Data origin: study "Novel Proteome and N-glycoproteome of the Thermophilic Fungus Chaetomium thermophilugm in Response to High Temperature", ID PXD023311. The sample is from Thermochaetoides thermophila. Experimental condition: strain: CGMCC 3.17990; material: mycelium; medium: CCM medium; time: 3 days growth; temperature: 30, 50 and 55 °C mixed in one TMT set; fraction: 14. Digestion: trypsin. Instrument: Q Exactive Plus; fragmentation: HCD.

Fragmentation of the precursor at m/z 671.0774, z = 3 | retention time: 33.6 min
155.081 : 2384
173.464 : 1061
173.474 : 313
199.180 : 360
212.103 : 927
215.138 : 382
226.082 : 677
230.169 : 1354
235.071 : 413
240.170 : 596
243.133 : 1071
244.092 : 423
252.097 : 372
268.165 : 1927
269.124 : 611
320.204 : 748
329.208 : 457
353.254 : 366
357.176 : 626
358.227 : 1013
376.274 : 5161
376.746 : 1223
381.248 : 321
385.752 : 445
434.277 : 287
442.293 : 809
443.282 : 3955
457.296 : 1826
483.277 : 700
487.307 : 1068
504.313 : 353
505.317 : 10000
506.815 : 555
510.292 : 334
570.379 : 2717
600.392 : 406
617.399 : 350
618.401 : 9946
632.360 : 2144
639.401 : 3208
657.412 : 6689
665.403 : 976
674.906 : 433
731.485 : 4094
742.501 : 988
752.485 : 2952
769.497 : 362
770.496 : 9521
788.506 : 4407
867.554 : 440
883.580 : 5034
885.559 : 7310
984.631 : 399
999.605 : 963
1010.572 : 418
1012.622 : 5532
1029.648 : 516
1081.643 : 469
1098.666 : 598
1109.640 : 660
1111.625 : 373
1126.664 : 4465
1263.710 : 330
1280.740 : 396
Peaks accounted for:
- 376.274: y1 +K(+229.16)
- 505.317: y2 +E
- 618.401: y3 +L
- 731.485: y4 +L
- 788.506: y5 +G
- 885.559: y6 +P
- 443.282: y6²⁺
- 999.605: y7 +N
- 358.227: b1 +(+229.16)-Q
- 457.296: b2 +V
- 570.379: b3 +L
- 657.412: b4 +S
- 770.496: b5 +I
- 883.580: b6 +L
- 1012.622: b7 +E
- 1126.664: b8 +N
- 1280.740: b10 +PG
- 487.307: y2-H2O
- 600.392: y3-H2O
- 385.752: y5-H2O²⁺
- 867.554: y6-H2O
- 434.277: y6-H2O²⁺
- 1111.625: y8-NH3
- 639.401: b4-H2O
- 752.485: b5-H2O
- 1109.640: b8-NH3
- 1263.710: b10-NH3
- 742.501: a5
- 984.631: a7
- 1098.666: a8
- 665.403: precursor-NH3³⁺
- 155.081: PG internal
- 212.103: NP internal
- 215.138: LE-CO internal
- 226.082: EN-H2O internal
- 243.133: LE internal
- 244.092: EN internal
- 268.165: PGL internal
- 269.124: NPG internal
- 357.176: LEN internal
- 381.248: PGLL internal
- 510.292: PGLLE internal
- 230.169: cleaved tag
Hits:
#1 (+229.16)-QVLSILENPGLLEK(+229.16)	0.99
Error: -1.3 ppm | Bond coverage: 13 of 13 | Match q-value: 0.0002 | Species: Chaetomium thermophilum | Measured neutral mass: 2010.210 Da